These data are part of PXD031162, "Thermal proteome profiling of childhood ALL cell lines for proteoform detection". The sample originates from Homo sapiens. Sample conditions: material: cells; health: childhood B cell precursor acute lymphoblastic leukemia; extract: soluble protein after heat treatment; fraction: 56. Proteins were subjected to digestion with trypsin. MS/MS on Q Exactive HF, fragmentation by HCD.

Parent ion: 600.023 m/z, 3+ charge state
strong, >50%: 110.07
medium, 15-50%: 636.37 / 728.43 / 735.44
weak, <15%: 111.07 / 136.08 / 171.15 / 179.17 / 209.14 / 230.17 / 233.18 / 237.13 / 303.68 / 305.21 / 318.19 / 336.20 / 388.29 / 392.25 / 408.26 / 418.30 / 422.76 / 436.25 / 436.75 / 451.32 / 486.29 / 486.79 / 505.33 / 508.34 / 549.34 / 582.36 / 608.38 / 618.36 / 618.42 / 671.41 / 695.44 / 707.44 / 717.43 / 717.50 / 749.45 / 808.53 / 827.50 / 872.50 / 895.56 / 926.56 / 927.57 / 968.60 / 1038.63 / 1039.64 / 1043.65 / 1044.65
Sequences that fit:
1) [+304.2071]-MLSVHVVGYGK[+304.2071] (99%)
Formula: C70[13C]14H138N16[15N]4O20S | Monoisotopic mass: 1797.0468 Da | Cleavages seen: 10 of 10 | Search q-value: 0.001 | Species: Homo sapiens | Measured neutral mass: 1797.047 Da
Interpreted peaks: 451.32 y1; 508.34 y2; 671.41 y3; 336.20 y3^2; 728.43 y4; 827.50 y5; 926.56 y6; 436.25 b1; 549.34 b2; 636.37 b3; 735.44 b4; 872.50 b5; 436.75 b5^2; 486.29 b6^2; 618.36 b3-H2O; 717.43 b4-H2O; 408.26 a1; 608.38 a3; 707.44 a4; 209.14 VH-CO internal; 237.13 VH internal; 110.07 imm. H; 136.08 imm. Y; 305.21 intact tag; 486.79 b6^2 iso1; 927.57 y6 iso1